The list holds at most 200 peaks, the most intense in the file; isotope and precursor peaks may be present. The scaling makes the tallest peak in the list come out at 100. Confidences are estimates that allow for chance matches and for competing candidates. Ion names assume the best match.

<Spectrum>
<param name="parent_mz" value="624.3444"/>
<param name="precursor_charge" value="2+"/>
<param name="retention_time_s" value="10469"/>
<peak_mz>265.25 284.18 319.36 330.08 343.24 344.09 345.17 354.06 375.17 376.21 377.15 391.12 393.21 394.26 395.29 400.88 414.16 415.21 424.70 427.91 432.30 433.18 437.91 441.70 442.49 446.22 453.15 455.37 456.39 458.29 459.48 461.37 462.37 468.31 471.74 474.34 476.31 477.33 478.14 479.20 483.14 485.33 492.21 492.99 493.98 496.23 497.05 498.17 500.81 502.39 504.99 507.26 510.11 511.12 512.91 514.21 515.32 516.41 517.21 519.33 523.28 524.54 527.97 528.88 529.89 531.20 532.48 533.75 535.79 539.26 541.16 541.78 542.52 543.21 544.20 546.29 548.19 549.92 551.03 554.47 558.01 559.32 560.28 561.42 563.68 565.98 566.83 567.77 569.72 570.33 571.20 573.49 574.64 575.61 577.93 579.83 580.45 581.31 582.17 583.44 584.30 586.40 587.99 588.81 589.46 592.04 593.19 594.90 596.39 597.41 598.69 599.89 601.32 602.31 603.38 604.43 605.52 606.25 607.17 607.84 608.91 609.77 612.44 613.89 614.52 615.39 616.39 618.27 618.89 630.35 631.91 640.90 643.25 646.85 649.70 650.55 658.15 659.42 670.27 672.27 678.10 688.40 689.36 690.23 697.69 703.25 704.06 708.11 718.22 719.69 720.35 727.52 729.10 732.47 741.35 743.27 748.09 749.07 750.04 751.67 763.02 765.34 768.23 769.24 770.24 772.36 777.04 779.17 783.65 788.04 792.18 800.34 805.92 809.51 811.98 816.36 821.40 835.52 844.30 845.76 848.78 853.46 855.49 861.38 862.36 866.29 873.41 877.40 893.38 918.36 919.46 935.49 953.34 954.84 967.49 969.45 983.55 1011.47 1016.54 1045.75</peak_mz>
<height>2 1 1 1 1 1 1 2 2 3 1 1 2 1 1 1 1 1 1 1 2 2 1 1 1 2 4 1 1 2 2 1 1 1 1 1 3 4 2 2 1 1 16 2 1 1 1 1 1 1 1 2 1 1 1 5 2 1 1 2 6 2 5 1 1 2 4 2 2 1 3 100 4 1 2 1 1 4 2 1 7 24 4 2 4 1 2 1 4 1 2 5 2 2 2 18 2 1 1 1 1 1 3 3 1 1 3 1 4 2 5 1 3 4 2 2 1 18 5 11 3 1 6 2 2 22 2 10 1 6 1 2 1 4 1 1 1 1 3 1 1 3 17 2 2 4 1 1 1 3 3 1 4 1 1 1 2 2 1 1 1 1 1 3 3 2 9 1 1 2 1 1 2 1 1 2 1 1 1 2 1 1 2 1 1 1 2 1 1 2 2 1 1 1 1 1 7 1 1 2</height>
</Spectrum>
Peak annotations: 376.21 y3-NH3, 446.22 b2, 559.32 b3, 560.28 b3+i, 601.32 y5-NH3, 612.44 b4-H2O, 615.39 p-H2O^2, 618.27 y5, 630.35 b4, 689.36 y6, 690.23 y6+i, 855.49 b6, 983.55 b7
First choice: [+229.1629]-DTIAPQQVF
Match probability: 0.98
Mods: a TMT 6/10/11-plex tag on the N-terminus
Molecular formula: C54[13C]4H91N12[15N]O17
Mass error: -1.4 ppm
Share of listed intensity explained: 18%
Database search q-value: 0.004
Observed mass: 1246.674 Da
Termini: one end was not made by the enzyme
Residues whose order the peaks leave open: D1-T2, P5-Q6, V8-F9

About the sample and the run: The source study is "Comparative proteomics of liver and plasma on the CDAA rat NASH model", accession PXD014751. The biological material was derived from Rattus norvegicus. Recorded for this sample: strain: Han Wistar (RjHan:WI); time: 12 weeks on diet; diet: CDAA and CSAA animals mixed in one TMT plex. The digesting enzyme was trypsin. Fragment spectra were generated by CID and measured on Orbitrap Fusion Lumos. Fragments were measured at unit resolution, so match them within 0.5 m/z.